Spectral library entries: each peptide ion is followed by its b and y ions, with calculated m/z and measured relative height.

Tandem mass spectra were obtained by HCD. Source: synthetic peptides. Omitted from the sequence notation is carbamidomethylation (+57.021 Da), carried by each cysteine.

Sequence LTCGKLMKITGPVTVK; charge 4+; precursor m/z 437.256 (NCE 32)
147.113 (559) y1, 215.139 (230) b2, 246.181 (210) y2, 272.179 (180) y5^2+, 300.689 (20) y6^2+, 337.189 (80) b6^2+
347.229 (430) y3, 351.213 (20) y7^2+, 432.191 (20) b4, 434.242 (10) b12^3+, 446.297 (140) y4, 466.756 (180) b8^2+
467.265 (90) b13^3+, 471.803 (50) y9^2+, 511.295 (150) y14^3+, 523.298 (10) b9^2+, 543.350 (250) y5, 544.977 (310) y15^3+
560.286 (170) b5, 593.865 (60) y11^2+, 600.372 (559) y6, 602.333 (80) b11^2+, 657.913 (30) y12^2+, 673.370 (20) b6
686.423 (330) y13^2+, 701.419 (999) y7, 766.439 (110) y14^2+, 804.411 (30) b7, 814.503 (290) y8, 932.506 (50) b8
942.598 (80) y9, 1073.639 (60) y10, 1186.723 (20) y11

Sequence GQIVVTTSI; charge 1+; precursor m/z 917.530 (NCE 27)
186.087 (330) b2, 219.134 (60) y2, 299.171 (839) b3, 320.182 (90) y3, 398.240 (999) b4, 421.229 (80) y4
497.308 (480) b5, 520.298 (110) y5, 598.356 (230) b6, 619.366 (60) y6, 699.404 (120) b7, 786.436 (60) b8

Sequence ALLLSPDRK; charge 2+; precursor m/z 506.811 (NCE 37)
147.113 (20) y1, 185.128 (839) b2, 258.150 (60) y4^2+, 298.213 (300) b3, 301.666 (70) y5^2+, 303.214 (270) y2
358.208 (20) y6^2+, 414.751 (30) y7^2+, 418.241 (30) y3, 515.294 (420) y4, 602.326 (999) y5, 715.410 (799) y6
828.494 (440) y7

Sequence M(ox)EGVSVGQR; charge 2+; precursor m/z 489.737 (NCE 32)
175.119 (130) y1, 277.085 (320) b2, 303.178 (40) y2, 334.107 (200) b3, 360.199 (350) y3, 459.267 (240) y4
546.299 (959) y5, 645.368 (190) y6, 702.389 (999) y7, 831.432 (240) y8

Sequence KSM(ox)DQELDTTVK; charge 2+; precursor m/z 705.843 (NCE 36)
147.113 (999) y1, 216.134 (125) b2, 246.181 (655) y2, 347.229 (312) y3, 363.170 (62) b3, 368.153 (47) b6^2+
424.695 (16) b7^2+, 448.277 (780) y4, 478.197 (219) b4, 482.208 (47) b8^2+, 532.732 (62) b9^2+, 563.304 (343) y5
606.255 (109) b5, 676.388 (312) y6, 735.298 (453) b6, 805.430 (250) y7, 848.382 (250) b7, 933.489 (234) y8
963.409 (421) b8, 1048.516 (296) y9, 1064.456 (109) b9, 1165.504 (172) b10, 1195.551 (47) y10, 1264.573 (78) b11
1282.583 (156) y11

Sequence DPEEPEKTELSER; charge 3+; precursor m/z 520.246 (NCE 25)
175.119 (40) y1, 213.087 (150) b2, 252.642 (20) y4^2+, 304.162 (20) y2, 342.130 (160) b3, 367.688 (30) y6^2+
391.194 (140) y3, 431.735 (60) y7^2+, 463.709 (20) b8^2+, 471.172 (180) b4, 496.256 (30) y8^2+, 504.278 (180) y4
528.230 (50) b9^2+, 544.783 (999) y9^2+, 584.772 (20) b10^2+, 609.304 (200) y10^2+, 633.320 (70) y5, 673.825 (340) y11^2+
697.268 (20) b6, 722.352 (40) y12^2+, 734.368 (80) y6, 825.362 (20) b7, 862.463 (20) y7, 1055.453 (10) b9